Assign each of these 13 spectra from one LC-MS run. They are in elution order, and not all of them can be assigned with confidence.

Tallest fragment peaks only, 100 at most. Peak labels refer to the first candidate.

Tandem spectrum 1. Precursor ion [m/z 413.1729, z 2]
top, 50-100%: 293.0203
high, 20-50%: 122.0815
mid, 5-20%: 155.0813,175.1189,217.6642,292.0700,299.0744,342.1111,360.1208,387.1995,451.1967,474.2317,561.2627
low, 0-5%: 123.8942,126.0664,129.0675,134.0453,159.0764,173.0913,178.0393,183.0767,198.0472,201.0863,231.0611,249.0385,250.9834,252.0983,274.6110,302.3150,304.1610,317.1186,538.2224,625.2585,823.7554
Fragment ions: a2 173.0913, y1 175.1189, b2-H2O 183.0767, b2 201.0863, y2 304.1610, y3-CH4SO 387.1995, y3 451.1967, y4-CH4SO 474.2317, y4 538.2224, y5-CH4SO 561.2627, y5 625.2585
Likeliest peptide: EASSM(ox)ER, 90%

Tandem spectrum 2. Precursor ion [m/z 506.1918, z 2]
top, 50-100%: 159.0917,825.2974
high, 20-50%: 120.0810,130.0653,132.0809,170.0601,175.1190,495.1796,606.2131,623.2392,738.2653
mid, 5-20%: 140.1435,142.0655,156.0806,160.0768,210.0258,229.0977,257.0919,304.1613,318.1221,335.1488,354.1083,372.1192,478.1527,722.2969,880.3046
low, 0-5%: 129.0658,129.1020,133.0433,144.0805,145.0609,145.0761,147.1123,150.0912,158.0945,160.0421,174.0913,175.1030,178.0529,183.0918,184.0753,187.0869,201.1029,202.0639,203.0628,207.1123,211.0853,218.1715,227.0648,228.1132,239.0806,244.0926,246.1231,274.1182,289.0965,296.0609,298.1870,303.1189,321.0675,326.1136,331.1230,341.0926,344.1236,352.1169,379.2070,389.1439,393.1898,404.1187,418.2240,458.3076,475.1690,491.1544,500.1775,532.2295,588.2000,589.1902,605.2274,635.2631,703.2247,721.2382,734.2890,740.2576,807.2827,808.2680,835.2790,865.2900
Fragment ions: imm. C(cam) 133.0433, y1-NH3 158.0945, imm. W 159.0917, y1 175.1190, internal DQ 244.0926, a2 246.1231, b2 274.1182, internal QC(cam) 289.0965, y2-NH3 318.1221, internal C(cam)C(cam) 321.0675, internal SDQ 331.1230, y2 335.1488, b3 389.1439, y3-NH3 478.1527, internal SDQC(cam) 491.1544, y3 495.1796, b4-NH3 500.1775, y4-H2O 605.2274, y4-NH3 606.2131, y4 623.2392, y5-NH3 721.2382, y5 738.2653, y6-H2O 807.2827, y6-NH3 808.2680, y6 825.2974
Likeliest peptide: WSDQC(cam)C(cam)R, 99%

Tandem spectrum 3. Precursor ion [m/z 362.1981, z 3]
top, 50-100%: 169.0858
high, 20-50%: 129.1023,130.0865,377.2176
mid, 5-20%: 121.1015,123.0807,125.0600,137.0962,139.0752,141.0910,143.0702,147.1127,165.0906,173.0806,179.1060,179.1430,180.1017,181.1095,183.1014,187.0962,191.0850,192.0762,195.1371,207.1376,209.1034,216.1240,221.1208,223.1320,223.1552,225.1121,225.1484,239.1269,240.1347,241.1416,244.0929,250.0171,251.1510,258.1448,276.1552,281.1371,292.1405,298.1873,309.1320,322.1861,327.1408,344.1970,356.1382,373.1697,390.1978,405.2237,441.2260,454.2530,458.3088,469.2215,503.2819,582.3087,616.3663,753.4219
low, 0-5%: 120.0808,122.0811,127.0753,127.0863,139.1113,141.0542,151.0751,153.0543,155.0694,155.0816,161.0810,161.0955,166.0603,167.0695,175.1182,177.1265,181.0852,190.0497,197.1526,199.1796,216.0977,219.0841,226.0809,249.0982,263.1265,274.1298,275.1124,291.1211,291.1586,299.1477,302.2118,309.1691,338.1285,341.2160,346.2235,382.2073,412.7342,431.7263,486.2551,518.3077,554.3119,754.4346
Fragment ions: y1-H2O 129.1023, y1-NH3 130.0865, y1 147.1127, y2-H2O 258.1448, y2 276.1552, internal AHL 322.1861, internal LIN 341.2160, internal M(ox)AH 356.1382, y3-NH3 373.1697, y6^2+ 377.2176, y3 390.1978, b7^2+ 405.2237, y7^2+ 412.7342, a4 441.2260, y8-CH4SO^2+ 454.2530, b4 469.2215, y8^2+ 486.2551, y4 503.2819, b5-CH4SO 518.3077, a5 554.3119, b5 582.3087, y5 616.3663, y6 753.4219
Likeliest peptide: LM(ox)AHLINEK, 99%

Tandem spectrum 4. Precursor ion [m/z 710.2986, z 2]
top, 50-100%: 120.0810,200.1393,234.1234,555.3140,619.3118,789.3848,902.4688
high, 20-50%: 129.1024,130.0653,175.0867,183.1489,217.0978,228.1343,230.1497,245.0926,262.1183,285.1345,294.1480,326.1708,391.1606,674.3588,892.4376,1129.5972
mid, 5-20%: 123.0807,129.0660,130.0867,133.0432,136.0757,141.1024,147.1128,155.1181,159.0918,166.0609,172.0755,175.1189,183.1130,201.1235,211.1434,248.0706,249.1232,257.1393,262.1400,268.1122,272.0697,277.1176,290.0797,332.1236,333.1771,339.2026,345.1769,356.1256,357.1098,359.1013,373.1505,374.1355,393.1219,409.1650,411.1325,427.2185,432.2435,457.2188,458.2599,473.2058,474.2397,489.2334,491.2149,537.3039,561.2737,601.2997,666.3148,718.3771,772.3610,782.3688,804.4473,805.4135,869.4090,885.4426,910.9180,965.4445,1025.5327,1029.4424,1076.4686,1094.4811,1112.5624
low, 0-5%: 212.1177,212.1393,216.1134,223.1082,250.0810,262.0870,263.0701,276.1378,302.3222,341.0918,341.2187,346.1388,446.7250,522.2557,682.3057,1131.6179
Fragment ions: imm. F 120.0810, y1-H2O 129.1024, y1-NH3 130.0867, imm. C(cam) 133.0432, imm. Y 136.0757, y1 147.1128, y2-CH4SO 230.1497, a2 234.1234, b2-NH3 245.0926, b2 262.1183, y2-H2O 276.1378, y2 294.1480, internal PLD 326.1708, y3-CH4SO 345.1769, b3-H2O 373.1505, b3-NH3 374.1355, b3 391.1606, internal C(cam)SY-H2O 393.1219, internal C(cam)SY 411.1325, y4-CH4SO 458.2599, internal PLDM(ox) 473.2058, internal YPLD 489.2334, y4 522.2557, y5-CH4SO 555.3140, y5-H2O 601.2997, y5 619.3118, y6-CH4SO 718.3771, y6 782.3688, y7-CH4SO 805.4135, y7 869.4090, y8-CH4SO 965.4445, y8 1029.4424, y9-CH4SO 1094.4811
Likeliest peptide: NFEC(cam)SYPLDM(ox)K, 99%

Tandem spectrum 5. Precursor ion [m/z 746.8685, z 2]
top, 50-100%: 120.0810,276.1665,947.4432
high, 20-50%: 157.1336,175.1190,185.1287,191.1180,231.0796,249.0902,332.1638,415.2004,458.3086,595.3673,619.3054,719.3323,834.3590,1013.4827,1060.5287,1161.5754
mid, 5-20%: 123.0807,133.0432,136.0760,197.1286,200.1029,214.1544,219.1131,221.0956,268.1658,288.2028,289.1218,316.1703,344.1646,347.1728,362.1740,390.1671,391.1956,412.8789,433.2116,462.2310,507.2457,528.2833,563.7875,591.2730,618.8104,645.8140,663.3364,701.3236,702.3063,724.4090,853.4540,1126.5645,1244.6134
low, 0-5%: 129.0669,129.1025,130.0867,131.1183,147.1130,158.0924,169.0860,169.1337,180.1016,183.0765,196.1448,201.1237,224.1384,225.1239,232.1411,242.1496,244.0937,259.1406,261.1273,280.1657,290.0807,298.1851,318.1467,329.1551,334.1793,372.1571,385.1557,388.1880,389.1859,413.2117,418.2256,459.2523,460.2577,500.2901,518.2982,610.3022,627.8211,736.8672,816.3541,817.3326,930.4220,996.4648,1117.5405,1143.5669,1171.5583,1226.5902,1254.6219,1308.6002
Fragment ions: a2 157.1336, y1-NH3 158.0924, y1 175.1190, b2 185.1287, internal M(ox)T-CO 221.0956, internal M(ox)T-H2O 231.0796, internal DQ 244.0937, internal M(ox)T 249.0902, y2-NH3 259.1406, internal IM(ox) 261.1273, b3-CH4SO 268.1658, y2 276.1665, b3 332.1638, internal IM(ox)T-H2O 344.1646, internal IM(ox)T 362.1740, y3 391.1956, b4-H2O 415.2004, b4 433.2116, y4 462.2310, b5-H2O 528.2833, y5 591.2730, y6-H2O 701.3236, y6-NH3 702.3063, y6 719.3323, y7-H2O 816.3541, y7-NH3 817.3326, y7 834.3590, y8-NH3 930.4220, y8 947.4432, y9 1060.5287, y10-H2O 1143.5669, y10 1161.5754, y11-CH4SO 1244.6134, b12-CH4SO 1254.6219, y11 1308.6002
Likeliest peptide: AIM(ox)TILDQEADTR, 99%

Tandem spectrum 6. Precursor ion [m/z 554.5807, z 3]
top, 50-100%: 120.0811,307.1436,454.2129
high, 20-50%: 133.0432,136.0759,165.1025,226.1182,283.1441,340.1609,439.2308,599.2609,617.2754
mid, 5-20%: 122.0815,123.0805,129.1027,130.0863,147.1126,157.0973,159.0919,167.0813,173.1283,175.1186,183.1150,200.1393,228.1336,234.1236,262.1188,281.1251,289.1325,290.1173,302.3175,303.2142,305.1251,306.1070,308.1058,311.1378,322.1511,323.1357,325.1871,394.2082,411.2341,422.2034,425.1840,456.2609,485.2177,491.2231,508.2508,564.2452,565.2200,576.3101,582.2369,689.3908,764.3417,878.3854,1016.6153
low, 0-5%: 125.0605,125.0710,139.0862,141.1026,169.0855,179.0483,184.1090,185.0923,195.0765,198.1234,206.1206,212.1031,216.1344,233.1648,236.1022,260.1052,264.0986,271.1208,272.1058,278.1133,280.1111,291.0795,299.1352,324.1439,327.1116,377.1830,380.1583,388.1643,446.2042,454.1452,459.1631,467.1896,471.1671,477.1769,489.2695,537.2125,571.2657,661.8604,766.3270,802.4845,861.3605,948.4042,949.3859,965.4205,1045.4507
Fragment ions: imm. F 120.0811, y1-H2O 129.1027, y1-NH3 130.0863, imm. C(cam) 133.0432, imm. Y 136.0759, y1 147.1126, internal PS-CO 157.0973, internal PS-H2O 167.0813, a2 184.1090, internal PS 185.0923, b2-NH3 195.0765, internal PQ-CO 198.1234, internal QV-CO 200.1393, b2 212.1031, internal PQ 226.1182, internal QV 228.1336, internal NF-CO 234.1236, internal VC(cam) 260.1052, internal NF 262.1188, internal FC(cam)-CO 280.1111, internal PSN-H2O 281.1251, internal FY-CO 283.1441, y2-H2O 289.1325, y2-NH3 290.1173, internal PSN 299.1352, y2 307.1436, internal FC(cam) 308.1058, internal FY 311.1378, b3-H2O 322.1511, b3-NH3 323.1357, internal PQV 325.1871, b3 340.1609, internal QVC(cam) 388.1643, a4 411.2341, b4-NH3 422.2034, internal NFY 425.1840, b4 439.2308, internal PSNF 446.2042, y3 454.2129, internal C(cam)PSN 459.1631, internal YFC(cam) 471.1671, internal PQVC(cam) 485.2177, a5 571.2657, b5-NH3 582.2369, b5 599.2609, y4 617.2754, y5 764.3417, b7-NH3 766.3270, y6-NH3 861.3605, y6 878.3854, y7 965.4205, y8-NH3 1045.4507
Likeliest peptide: NPQVC(cam)PSNFYFC(cam)K picked at isotope +1, 99%

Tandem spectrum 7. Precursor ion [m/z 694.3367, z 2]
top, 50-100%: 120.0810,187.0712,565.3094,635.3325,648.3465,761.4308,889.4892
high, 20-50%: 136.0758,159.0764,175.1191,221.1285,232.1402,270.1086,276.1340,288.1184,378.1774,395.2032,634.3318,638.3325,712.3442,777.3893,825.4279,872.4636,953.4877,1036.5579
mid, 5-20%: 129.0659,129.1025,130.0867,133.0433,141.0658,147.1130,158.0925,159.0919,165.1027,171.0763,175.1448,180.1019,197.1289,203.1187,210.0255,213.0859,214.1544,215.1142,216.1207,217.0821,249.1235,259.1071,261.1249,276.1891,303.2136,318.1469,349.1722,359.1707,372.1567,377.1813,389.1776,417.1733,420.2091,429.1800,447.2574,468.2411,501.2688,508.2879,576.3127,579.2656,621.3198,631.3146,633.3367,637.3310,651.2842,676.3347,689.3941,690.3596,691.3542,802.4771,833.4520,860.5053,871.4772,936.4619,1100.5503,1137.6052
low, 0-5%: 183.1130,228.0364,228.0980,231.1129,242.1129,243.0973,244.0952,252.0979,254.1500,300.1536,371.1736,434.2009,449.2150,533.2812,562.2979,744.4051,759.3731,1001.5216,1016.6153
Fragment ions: imm. F 120.0810, imm. Y 136.0758, y1-NH3 158.0925, a2 159.0764, y1 175.1191, b2 187.0712, y2-NH3 215.1142, y2 232.1402, b3-H2O 270.1086, b3 288.1184, internal LM(ox)G 318.1469, internal TFQ-H2O 359.1707, internal TFQ 377.1813, y3-NH3 378.1774, y3 395.2032, b4-H2O 417.1733, y4 508.2879, y5 565.3094, y6-CH4SO 648.3465, b6 676.3347, y6 712.3442, y7-CH4SO 761.4308, y7 825.4279, y8-CH4SO 889.4892, y8-NH3 936.4619, y8 953.4877, y9-CH4SO 1036.5579, y9 1100.5503, y10-CH4SO 1137.6052
Likeliest peptide: GETFQLM(ox)GLYGR, 99%

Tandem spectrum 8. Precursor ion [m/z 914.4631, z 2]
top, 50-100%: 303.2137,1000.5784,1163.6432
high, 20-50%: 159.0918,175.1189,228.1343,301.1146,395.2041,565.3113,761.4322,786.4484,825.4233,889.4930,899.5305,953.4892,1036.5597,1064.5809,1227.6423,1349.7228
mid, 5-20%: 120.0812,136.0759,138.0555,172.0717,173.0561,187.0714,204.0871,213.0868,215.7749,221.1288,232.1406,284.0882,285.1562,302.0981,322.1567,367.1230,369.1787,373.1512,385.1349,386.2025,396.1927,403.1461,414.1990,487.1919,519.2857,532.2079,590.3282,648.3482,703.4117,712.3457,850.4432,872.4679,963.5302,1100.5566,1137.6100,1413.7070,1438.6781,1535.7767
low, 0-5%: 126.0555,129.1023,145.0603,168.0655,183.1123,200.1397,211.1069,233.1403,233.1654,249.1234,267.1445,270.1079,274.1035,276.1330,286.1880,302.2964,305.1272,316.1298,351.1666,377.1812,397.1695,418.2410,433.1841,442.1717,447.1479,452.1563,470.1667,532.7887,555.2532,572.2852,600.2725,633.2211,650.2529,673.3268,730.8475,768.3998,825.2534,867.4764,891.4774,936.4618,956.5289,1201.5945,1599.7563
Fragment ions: imm. Y 136.0759, imm. W 159.0918, y1 175.1189, a2 200.1397, b2-NH3 211.1069, b2 228.1343, b3-H2O 267.1445, b3 285.1562, y2-NH3 286.1880, internal NGE 301.1146, y2 303.2137, internal GEW 373.1512, a4 386.2025, b4-H2O 396.1927, b4-NH3 397.1695, b4 414.1990, y3 418.2410, internal NGEW 487.1919, y4 519.2857, y9^2+ 532.7887, a5 572.2852, y5 590.3282, b5 600.2725, y6 703.4117, y7-CH4SO 786.4484, y7 850.4432, y8-CH4SO 899.5305, y8 963.5302, y9-CH4SO 1000.5784, y9 1064.5809, y10-CH4SO 1163.6432, y10 1227.6423, y11-CH4SO 1349.7228, y11 1413.7070, y13-CH4SO 1535.7767
Likeliest peptide: INGEWYTIM(ox)LATDKR picked at isotope +1, 99%

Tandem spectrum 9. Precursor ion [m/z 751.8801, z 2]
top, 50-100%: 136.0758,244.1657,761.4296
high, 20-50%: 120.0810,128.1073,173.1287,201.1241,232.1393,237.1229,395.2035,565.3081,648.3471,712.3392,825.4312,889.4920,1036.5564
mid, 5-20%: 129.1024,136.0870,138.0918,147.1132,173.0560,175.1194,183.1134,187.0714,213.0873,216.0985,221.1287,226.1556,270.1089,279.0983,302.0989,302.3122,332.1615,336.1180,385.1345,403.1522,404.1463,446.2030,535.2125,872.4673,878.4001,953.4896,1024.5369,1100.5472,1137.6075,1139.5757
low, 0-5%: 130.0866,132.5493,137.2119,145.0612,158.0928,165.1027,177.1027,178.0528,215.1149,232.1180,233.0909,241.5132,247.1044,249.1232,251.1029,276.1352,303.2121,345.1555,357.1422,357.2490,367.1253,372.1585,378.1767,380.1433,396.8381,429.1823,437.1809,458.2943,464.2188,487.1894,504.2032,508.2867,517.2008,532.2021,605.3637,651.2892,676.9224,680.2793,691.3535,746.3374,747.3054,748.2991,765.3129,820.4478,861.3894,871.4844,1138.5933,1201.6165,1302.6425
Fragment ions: imm. F 120.0810, y1-H2O 129.1024, y1-NH3 130.0866, imm. Y 136.0758, y1 147.1132, a2 173.1287, b2-H2O 183.1134, b2 201.1241, y2-H2O 226.1556, y2 244.1657, internal YDG 336.1180, y3 357.2490, internal TYD 380.1433, y4 458.2943, y5 605.3637, y7 820.4478, y9 1024.5369, y10 1139.5757, y11 1302.6425
Likeliest peptide: VTYDGFNTFTIPK, 99%

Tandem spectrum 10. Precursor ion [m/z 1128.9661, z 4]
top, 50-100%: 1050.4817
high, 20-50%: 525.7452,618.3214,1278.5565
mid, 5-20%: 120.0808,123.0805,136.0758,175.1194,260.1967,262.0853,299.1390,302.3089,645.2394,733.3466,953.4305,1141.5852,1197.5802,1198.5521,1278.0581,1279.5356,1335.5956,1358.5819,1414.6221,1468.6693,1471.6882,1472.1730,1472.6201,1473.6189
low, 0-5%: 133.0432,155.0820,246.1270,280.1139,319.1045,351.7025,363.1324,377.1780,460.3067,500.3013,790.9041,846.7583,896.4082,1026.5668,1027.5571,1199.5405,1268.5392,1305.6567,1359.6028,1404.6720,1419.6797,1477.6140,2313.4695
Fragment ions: imm. F 120.0808, imm. C(cam) 133.0432, imm. Y 136.0758, internal PG 155.0820, y1 175.1194, b2 262.0853, internal C(cam)TG 319.1045, b3 363.1324, y3 377.1780, y9^2+ 525.7452, y5 618.3214, y6 733.3466, y7 896.4082, y8 953.4305, y9 1050.4817, y21^2+ 1278.0581, y21^2+ 13C 1278.5565, y23^2+ 1414.6221, y12 1472.6201, y12 13C 1473.6189
Likeliest peptide: TC(cam)TGC(cam)SSPDNGGC(cam)SQIC(cam)LPLRPGSWEC(cam)DC(cam)FPGYDLQSDR picked at isotope +3, 75%; else TC(cam)TGC(cam)SSPDN(deam)GGC(cam)SQIC(cam)LPLRPGSWEC(cam)DC(cam)FPGYDLQSDR picked at isotope +2, 15%
Deamidation and a 13C precursor both add about 1 Da.

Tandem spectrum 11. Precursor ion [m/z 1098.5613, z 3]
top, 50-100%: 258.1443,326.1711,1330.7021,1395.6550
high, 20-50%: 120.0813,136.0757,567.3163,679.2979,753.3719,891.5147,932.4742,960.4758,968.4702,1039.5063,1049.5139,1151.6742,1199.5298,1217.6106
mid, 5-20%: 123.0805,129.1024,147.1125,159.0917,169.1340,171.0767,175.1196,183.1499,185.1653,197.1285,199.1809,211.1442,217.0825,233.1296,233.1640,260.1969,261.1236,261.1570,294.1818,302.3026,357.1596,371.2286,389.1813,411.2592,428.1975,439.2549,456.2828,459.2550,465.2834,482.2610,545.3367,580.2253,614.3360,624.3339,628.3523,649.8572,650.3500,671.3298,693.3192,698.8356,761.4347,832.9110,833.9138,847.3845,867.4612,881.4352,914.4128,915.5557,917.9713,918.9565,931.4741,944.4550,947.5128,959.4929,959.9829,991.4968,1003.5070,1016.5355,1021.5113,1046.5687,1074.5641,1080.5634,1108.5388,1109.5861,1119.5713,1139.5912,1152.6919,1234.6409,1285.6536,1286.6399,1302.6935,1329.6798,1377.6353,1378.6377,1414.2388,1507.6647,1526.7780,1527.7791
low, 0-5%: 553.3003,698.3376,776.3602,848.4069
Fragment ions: imm. F 120.0813, y1-H2O 129.1024, y1 147.1125, b3 258.1443, y2 294.1818, internal PLD 326.1711, internal PVC(cam) 357.1596, b4 371.2286, internal PAVC(cam) 428.1975, internal LPLD 439.2549, y4 482.2610, y5 553.3003, internal PLDLQ 567.3163, y6 624.3339, internal PAVC(cam)HN 679.2979, y13^2+ 698.3376, y13^2+ 13C 698.8356, y7 753.3719, y8 881.4352, y9 968.4702, y10 1039.5063, b10 1049.5139, y11 1199.5298, b12 1217.6106, a13 1302.6935, b13 1330.7021, y13-H2O 1377.6353, y13-NH3 1378.6377, y13 1395.6550
Likeliest peptide: SGLLPAVC(cam)HNPALPLDLQPVC(cam)ASQEAASTFK picked at isotope +2, 98%

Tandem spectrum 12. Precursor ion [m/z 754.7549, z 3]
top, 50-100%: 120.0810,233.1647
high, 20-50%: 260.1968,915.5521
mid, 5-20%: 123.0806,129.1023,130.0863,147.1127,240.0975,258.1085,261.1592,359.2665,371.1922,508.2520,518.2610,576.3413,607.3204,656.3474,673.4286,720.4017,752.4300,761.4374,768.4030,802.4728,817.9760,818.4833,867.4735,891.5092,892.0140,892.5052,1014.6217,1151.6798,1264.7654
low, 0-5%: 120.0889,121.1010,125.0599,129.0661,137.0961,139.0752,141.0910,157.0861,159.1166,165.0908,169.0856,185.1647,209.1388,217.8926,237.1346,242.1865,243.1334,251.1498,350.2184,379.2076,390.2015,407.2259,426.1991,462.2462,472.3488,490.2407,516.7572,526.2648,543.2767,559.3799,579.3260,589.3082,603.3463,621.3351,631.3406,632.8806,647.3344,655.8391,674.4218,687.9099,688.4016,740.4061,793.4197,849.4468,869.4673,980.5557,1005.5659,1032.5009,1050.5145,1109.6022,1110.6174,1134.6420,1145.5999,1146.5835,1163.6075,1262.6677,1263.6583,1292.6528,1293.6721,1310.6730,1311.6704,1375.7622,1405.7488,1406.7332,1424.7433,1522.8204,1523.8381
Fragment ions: y1-H2O 129.1023, y1-NH3 130.0863, y1 147.1127, y3 359.2665, y4 472.3488, y5 559.3799, y11^2+ 576.3413, y12^2+ 632.8806, y13-H2O^2+ 688.4016, b6 740.4061, y15^2+ 818.4833, b7 869.4673, y10 1014.6217, y11-NH3 1134.6420, y11 1151.6798, y12 1264.7654, y14 1522.8204
Likeliest peptide: AWLQQIEEIHAGLE(me)ASLLVK, 80%

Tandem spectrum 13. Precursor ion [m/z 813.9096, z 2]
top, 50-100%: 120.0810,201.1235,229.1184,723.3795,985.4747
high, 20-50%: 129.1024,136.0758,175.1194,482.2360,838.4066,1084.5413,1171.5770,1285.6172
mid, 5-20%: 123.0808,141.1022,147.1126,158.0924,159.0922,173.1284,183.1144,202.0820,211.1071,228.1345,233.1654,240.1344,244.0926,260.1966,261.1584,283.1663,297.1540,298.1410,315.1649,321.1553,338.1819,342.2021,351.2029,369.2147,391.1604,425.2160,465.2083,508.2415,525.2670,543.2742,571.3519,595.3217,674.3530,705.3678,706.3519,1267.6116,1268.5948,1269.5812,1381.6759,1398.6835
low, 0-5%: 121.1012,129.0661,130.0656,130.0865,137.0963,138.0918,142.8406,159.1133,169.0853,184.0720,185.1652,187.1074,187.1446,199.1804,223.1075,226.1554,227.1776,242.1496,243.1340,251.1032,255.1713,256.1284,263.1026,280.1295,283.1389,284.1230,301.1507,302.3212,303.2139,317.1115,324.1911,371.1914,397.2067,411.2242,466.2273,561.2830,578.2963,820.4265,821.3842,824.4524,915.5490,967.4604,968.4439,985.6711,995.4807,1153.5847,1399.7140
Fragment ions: imm. F 120.0810, imm. Y 136.0758, y1-NH3 158.0924, internal SV-CO 159.1133, y1 175.1194, internal NS-H2O 184.0720, internal SV 187.1074, internal LL-CO 199.1804, a2 201.1235, internal NS 202.0820, b2-H2O 211.1071, internal SY-CO 223.1075, internal LL 227.1776, internal LN 228.1345, b2 229.1184, internal QL 242.1496, internal DQ 244.0926, internal SY 251.1032, internal FD 263.1026, internal NSV-H2O 283.1389, internal LNS-H2O 297.1540, internal NSV 301.1507, internal LNS 315.1649, y2-NH3 321.1553, b3-H2O 324.1911, y2 338.1819, b3 342.2021, internal FDQ 391.1604, y3 425.2160, y4-NH3 465.2083, y4 482.2360, b5-H2O 525.2670, b5 543.2742, y5-NH3 578.2963, y5 595.3217, y6-H2O 705.3678, y6-NH3 706.3519, y6 723.3795, y7-NH3 821.3842, y7 838.4066, y8-H2O 967.4604, y8-NH3 968.4439, y8 985.4747, y9 1084.5413, y10 1171.5770, y11-H2O 1267.6116, y11-NH3 1268.5948, y11 1285.6172, y12-NH3 1381.6759
Likeliest peptide: DLLNSVFDQLGSYR, 99%

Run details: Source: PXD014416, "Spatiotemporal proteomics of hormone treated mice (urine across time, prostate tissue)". Species sampled: Mus musculus. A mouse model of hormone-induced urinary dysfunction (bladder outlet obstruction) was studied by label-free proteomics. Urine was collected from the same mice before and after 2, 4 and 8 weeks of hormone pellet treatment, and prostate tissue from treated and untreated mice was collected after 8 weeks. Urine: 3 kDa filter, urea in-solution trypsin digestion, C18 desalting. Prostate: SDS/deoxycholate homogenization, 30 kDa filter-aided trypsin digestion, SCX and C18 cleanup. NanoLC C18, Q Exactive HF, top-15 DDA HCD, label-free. Recorded for this sample: material: urine; treatment: untreated (before hormone pellet); time: 0 weeks. Protein digestion was performed with trypsin. Precursors were fragmented using HCD.